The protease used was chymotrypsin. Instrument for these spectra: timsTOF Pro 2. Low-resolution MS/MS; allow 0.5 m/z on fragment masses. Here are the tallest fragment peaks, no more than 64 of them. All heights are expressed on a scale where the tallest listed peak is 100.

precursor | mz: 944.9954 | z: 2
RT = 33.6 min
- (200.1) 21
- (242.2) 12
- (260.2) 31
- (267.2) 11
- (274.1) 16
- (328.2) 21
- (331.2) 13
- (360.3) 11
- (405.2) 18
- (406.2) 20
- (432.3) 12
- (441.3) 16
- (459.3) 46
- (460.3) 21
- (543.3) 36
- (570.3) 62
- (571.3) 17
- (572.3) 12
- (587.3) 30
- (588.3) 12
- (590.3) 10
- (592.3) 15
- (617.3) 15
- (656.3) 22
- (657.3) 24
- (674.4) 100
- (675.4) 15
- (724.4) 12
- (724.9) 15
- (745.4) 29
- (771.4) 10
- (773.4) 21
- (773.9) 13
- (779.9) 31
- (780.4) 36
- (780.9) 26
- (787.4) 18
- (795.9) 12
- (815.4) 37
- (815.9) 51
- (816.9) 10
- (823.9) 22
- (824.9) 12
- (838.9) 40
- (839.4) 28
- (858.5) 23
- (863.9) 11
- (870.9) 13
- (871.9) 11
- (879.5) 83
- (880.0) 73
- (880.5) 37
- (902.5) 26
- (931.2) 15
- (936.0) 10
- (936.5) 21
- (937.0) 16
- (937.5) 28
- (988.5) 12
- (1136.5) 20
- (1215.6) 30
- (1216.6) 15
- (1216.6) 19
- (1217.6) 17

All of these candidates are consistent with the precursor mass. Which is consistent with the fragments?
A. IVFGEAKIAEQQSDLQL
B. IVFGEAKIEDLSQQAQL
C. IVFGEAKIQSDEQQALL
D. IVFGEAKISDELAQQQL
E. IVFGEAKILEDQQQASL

Answer: B, IVFGEAKIEDLSQQAQL.

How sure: probable
Peak annotations: y2-H2O 242.2 | y2 260.2 | y3 331.2 | b3 360.3 | y4-H2O 441.3 | y4 459.3 | y5-NH3 570.3 | y5-NH3 isotope 571.3 | y5 587.3 | y5 isotope 588.3 | b6 617.3 | y6-H2O 656.3 | y6-NH3 657.3 | y6 674.4 | y6 isotope 675.4 | b7 745.4 | b14++ 779.9 | y7 787.4 | b15++ 815.4 | y15++ 838.9 | b8 858.5 | b16++ or y16-H2O++ 879.5 | y8 902.5 | prec-H2O++ 936.0 | b11 1215.6 | b11 isotope 1216.6